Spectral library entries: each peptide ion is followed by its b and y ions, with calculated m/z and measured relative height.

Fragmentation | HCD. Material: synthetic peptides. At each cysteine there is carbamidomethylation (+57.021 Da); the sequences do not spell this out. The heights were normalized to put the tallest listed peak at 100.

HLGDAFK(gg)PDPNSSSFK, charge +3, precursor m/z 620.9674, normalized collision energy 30
147.113 [4] y(1);
212.103 [2] b(4)++;
251.150 [19] b(2);
294.181 [2] y(2);
308.172 [2] b(3);
381.213 [2] y(3);
383.690 [17] y(7)++;
423.199 [8] b(4);
442.225 [17] b(7)++;
468.245 [3] y(4);
489.730 [24] y(9)++;
490.751 [2] b(8)++;
494.236 [17] b(5);
548.265 [5] b(9)++;
555.277 [7] y(5);
610.799 [10] y(10)++;
641.304 [42] b(6);
669.320 [4] y(6);
766.373 [87] y(7);
881.400 [10] y(8);
883.442 [25] b(7);
978.453 [100] y(9);
1095.522 [4] b(9)

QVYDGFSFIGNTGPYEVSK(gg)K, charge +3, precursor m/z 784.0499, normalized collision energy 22
147.113 [6] y(1);
228.134 [28] b(2);
389.251 [3] y(2);
391.198 [3] b(3);
476.283 [16] y(3);
482.759 [24] y(7)++;
506.225 [3] b(4);
511.269 [21] y(8)++;
561.793 [15] y(9)++;
575.351 [10] y(4);
618.815 [12] y(10)++;
647.325 [46] y(11)++;
703.867 [24] y(12)++;
710.314 [5] b(6);
777.402 [35] y(13)++;
797.346 [5] b(7);
820.918 [81] y(14)++;
894.452 [23] y(15)++;
922.963 [46] y(16)++;
944.415 [12] b(8);
964.510 [30] y(7);
980.476 [53] y(17)++;
1021.531 [44] y(8);
1057.499 [6] b(9);
1062.008 [100] y(18)++;
1111.542 [5] y(19)++;
1114.520 [3] b(10);
1122.579 [9] y(9);
1236.622 [5] y(10);
1293.643 [18] y(11);
1386.632 [3] b(13);
1406.727 [4] y(12)

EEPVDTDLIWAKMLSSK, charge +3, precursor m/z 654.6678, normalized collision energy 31
147.113 [8] y(1);
234.145 [9] y(2);
259.092 [22] b(2);
321.177 [16] y(3);
382.720 [3] y(7)++;
434.261 [9] y(4);
475.760 [21] y(8)++;
532.302 [6] y(9)++;
565.301 [17] y(5);
588.844 [11] y(10)++;
646.358 [10] y(11)++;
693.396 [20] y(6);
696.881 [23] y(12)++;
754.395 [100] y(13)++;
764.433 [37] y(7);
803.929 [37] y(14)++;
852.455 [56] y(15)++;
950.513 [62] y(8);
1063.597 [22] y(9);
1176.681 [5] y(10);
1291.708 [5] y(11);
1392.755 [2] y(12);
1507.782 [5] y(13)

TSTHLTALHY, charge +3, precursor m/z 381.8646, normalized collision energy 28
182.081 [30] y(1);
189.087 [16] b(2);
214.100 [4] b(4)++;
270.642 [1] b(5)++;
302.658 [1] y(5)++;
319.140 [88] y(2);
413.227 [2] b(8)++;
427.194 [11] b(4);
427.730 [100] y(7)++;
432.224 [19] y(3);
478.253 [45] y(8)++;
481.756 [2] b(9)++;
503.261 [25] y(4);
521.769 [96] y(9)++;
540.278 [9] b(5);
604.309 [61] y(5);
641.325 [1] b(6);
712.362 [5] b(7);
717.393 [50] y(6);
825.446 [3] b(8);
854.452 [9] y(7)

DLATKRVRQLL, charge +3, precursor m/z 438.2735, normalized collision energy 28
132.102 [2] y(1);
229.118 [6] b(2);
456.809 [2] y(7)++;
507.333 [14] y(8)++;
542.851 [100] y(9)++;
599.393 [3] y(10)++

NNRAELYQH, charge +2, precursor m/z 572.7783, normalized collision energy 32
156.077 [100] y(1);
284.135 [5] y(2);
385.194 [3] b(3);
447.199 [6] y(3);
456.231 [3] b(4);
560.283 [2] y(4);
585.274 [26] b(5);
698.358 [42] b(6);
760.362 [3] y(6);
861.421 [48] b(7);
989.480 [65] b(8)

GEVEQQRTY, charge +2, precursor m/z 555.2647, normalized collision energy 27
182.081 [16] y(1);
187.071 [77] b(2);
283.129 [20] y(2);
286.140 [41] b(3);
348.177 [7] y(5)++;
412.698 [7] y(6)++;
414.204 [6] b(7)++;
415.182 [18] b(4);
439.230 [36] y(3);
462.233 [42] y(7)++;
464.728 [9] b(8)++;
526.754 [1] y(8)++;
543.241 [6] b(5);
567.289 [52] y(4);
671.299 [3] b(6);
695.347 [84] y(5);
824.390 [100] y(6);
827.401 [16] b(7);
923.458 [40] y(7);
928.448 [8] b(8)